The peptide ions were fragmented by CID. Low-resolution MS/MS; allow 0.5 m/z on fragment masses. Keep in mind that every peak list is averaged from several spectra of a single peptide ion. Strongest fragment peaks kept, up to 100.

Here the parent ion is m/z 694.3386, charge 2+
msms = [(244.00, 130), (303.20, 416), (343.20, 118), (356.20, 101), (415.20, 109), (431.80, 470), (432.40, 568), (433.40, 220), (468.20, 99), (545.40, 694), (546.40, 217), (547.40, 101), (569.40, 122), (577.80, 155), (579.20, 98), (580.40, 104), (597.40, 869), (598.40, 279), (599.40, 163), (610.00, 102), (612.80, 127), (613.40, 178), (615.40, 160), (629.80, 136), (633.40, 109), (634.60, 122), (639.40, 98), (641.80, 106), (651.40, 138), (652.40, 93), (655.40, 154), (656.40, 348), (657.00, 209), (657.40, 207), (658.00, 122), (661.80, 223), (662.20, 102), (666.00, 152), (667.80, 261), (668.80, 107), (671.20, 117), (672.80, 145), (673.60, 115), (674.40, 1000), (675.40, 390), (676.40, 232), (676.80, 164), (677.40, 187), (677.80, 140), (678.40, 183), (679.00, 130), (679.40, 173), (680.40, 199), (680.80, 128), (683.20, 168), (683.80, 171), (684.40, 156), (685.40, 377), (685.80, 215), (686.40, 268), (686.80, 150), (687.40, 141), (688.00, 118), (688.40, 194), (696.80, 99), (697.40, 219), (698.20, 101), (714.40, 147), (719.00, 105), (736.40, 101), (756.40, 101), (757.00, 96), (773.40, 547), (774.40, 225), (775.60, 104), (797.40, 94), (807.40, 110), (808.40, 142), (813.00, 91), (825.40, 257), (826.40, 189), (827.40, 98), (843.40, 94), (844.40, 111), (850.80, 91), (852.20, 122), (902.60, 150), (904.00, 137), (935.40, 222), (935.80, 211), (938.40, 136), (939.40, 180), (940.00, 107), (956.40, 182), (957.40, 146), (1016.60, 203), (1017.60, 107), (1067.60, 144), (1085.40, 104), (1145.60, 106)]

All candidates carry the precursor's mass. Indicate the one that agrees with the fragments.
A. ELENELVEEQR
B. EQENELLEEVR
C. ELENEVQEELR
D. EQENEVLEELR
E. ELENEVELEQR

Answer E: ELENEVELEQR. Matched fragment ions of the b and y series: 11 for A, 1 for B, 9 for C, 2 for D and 14 for E.

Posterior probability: 99%
Identified fragments:
mz,ion
303.20,y2
432.40,y3
433.40,y3 iso1
468.20,b4-H2O
545.40,y4
546.40,y4 iso1
597.40,b5-H2O
598.40,b5-H2O iso1
615.40,b5
674.40,y5
675.40,y5 iso1
685.40,precursor-H2O 2+
714.40,b6
773.40,y6
774.40,y6 iso1
825.40,b7-H2O
843.40,b7
902.60,y7
938.40,b8-H2O
956.40,b8
1016.60,y8
1017.60,y8 iso1
1067.60,b9-H2O
1085.40,b9
1145.60,y9